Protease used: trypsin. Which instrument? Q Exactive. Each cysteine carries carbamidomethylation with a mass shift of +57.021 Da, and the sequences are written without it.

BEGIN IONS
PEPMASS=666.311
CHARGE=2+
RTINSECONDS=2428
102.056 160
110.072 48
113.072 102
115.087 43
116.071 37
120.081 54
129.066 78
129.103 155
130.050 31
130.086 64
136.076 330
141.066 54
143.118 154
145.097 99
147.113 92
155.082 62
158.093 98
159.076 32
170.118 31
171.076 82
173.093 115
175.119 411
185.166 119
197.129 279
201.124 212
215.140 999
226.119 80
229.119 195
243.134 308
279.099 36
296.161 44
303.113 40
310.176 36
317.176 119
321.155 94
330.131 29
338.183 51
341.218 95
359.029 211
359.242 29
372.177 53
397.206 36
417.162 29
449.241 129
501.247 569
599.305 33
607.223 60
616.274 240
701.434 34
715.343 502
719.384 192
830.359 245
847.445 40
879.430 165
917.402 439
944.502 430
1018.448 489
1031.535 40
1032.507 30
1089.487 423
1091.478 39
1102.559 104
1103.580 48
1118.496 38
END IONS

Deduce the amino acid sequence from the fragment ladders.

The precursor's neutral mass is 1330.607 Da, given m/z 666.311 and charge 2+.

Here is the y series, read from the C-terminus and starting from water plus a proton (19.018):
y1 175.119: +156.101 = R
y2 338.183: +163.064 = Y
y3 501.247: +163.064 = Y
y4 616.274: +115.027 = D
y5 715.343: +99.069 = V
y7 917.402: +202.059 = a gap that fits A + M, or D + S (order open)
y8 1018.448: +101.046 = T
y9 1089.487: +71.039 = A
From the final y ion to the whole peptide (MH+): 242.13 = a gap that fits E + L/I, or K + N (order open)

Partial sequence: <242.13>AT<202.059>VDYYR.

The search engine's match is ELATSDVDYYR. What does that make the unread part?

EL weighs 242.127, for the gap of 242.13.
SD weighs 202.059, for the gap of 202.059.
Peptide mass: 1330.604 Da (calculated).

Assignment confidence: 99%
Peak labels:
a1: 102.06
immonium Y: 136.08
internal-AT-28: 145.10
internal-AT-18: 155.08
y1-17: 158.09
internal-AT: 173.09
y1: 175.12
a2: 215.14
b2: 243.13
internal-DY: 279.10
b3-18: 296.16
y2-17: 321.16
internal-DVD: 330.13
y2: 338.18
b4-18: 397.21
internal-SDVD: 417.16
y3: 501.25
y4: 616.27
y5: 715.34
y7: 917.40
y8: 1018.45
y9: 1089.49